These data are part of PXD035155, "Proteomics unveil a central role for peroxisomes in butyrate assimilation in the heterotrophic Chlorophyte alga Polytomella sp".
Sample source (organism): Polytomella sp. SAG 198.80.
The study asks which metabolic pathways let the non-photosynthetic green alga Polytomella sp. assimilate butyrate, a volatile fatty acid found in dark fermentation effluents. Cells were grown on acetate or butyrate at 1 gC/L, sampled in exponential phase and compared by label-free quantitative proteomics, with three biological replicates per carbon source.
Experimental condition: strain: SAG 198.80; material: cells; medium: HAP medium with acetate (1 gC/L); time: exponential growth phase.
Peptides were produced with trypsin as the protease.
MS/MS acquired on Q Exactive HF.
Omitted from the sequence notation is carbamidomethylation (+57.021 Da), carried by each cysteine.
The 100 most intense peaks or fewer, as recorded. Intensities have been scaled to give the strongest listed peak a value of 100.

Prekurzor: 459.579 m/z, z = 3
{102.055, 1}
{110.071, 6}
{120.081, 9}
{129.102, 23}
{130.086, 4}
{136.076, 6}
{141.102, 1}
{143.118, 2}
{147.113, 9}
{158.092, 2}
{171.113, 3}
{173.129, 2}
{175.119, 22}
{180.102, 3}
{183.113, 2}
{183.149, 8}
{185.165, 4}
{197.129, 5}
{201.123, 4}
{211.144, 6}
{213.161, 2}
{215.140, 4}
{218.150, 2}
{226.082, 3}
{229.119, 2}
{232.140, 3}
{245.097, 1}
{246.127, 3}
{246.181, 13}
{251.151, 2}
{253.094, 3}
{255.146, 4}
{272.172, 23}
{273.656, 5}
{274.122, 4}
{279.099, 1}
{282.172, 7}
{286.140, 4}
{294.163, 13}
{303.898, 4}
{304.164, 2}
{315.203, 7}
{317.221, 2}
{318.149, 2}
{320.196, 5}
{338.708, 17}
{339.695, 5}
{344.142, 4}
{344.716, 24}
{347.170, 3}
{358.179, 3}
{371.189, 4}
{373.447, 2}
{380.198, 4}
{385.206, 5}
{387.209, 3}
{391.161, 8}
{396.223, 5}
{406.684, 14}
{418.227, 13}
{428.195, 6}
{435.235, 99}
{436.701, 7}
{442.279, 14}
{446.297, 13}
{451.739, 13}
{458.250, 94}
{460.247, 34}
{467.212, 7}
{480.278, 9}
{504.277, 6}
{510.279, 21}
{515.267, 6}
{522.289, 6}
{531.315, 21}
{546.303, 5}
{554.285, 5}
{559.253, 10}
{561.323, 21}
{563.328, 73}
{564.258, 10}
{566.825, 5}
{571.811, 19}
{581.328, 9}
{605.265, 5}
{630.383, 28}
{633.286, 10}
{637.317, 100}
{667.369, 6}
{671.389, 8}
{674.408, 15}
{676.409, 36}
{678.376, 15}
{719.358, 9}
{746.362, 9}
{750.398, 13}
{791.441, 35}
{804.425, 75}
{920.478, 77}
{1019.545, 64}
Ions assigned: 175.119 -> y_1, 272.172 -> y_2, 435.235 -> y_3, 563.328 -> y_4, 282.172 -> y_4++, 676.409 -> y_5, 338.708 -> y_5++, 791.441 -> y_6, 396.223 -> y_6++, 920.478 -> y_7, 1019.545 -> y_8, 510.279 -> y_8++, 566.825 -> y_9++, 245.097 -> b_2, 358.179 -> b_3, 158.092 -> y_1-NH3, 255.146 -> y_2-NH3, 546.303 -> y_4-NH3, 273.656 -> y_4-NH3++, 451.739 -> y_7-H2O++, 522.289 -> b_5-CH4SO, 637.317 -> b_6-CH4SO, 750.398 -> b_7-CH4SO, 183.149 -> PI-CO internal, 185.165 -> IV-CO internal, 201.123 -> VE-CO internal, 211.144 -> PI internal, 213.161 -> IV internal, 229.119 -> VE internal, 344.142 -> VED internal, 554.285 -> PIVED internal, 667.369 -> PIVEDL internal, 102.055 -> E immonium, 136.076 -> Y immonium
Possible identities:
- M[Oxidation]PIVEDLKYPR (0.99)
Modifications: oxidation on M1
Bonds covered: 9 of 10
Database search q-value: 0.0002
Measured neutral mass: 1375.715 Da
Order not shown by the fragments: M1-P2